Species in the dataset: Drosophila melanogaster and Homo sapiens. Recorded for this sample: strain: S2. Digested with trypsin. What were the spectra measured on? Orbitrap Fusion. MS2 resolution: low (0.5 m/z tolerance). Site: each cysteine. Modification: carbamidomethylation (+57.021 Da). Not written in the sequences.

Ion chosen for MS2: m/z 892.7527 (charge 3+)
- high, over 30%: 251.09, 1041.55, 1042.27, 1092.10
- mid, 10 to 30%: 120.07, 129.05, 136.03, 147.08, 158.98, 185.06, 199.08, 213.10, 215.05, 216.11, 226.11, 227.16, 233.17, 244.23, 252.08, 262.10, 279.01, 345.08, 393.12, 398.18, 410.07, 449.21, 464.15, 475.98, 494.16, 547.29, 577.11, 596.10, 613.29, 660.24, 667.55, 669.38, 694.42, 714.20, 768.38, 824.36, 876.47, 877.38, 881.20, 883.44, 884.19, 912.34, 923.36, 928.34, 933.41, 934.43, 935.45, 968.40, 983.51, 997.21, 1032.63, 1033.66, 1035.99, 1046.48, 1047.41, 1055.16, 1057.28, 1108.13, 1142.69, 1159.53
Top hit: MFNTTPDDLDMHVIYDVSHNIAK - 0.99
Mods: none; Molecular formula: C117H178N30O38S2; Precursor mass error: +0.1 ppm; Protein: RNA-splicing ligase RtcB homolog (RtcB, Q9VIW7); Position in protein: 336-358; Species: Drosophila melanogaster; Precursor neutral mass: 2675.236 Da; Order not fixed by the main ion series: M1-F2, P6-D7, D8-V13, S18-A22
Fragment annotation: 120.07 = immonium F | 129.05 = y1-H2O | 136.03 = immonium Y | 147.08 = y1 | 251.09 = a2 | 279.01 = b2 | 393.12 = b3 | 494.16 = b4 | 669.38 = y6 | 768.38 = y7 | 883.44 = y8 | 935.45 = y16++ | 1041.55 = y18++ | 1046.48 = y9 | 1047.41 = y9 iso1 | 1092.10 = y19++ | 1142.69 = y20++ | 1159.53 = y10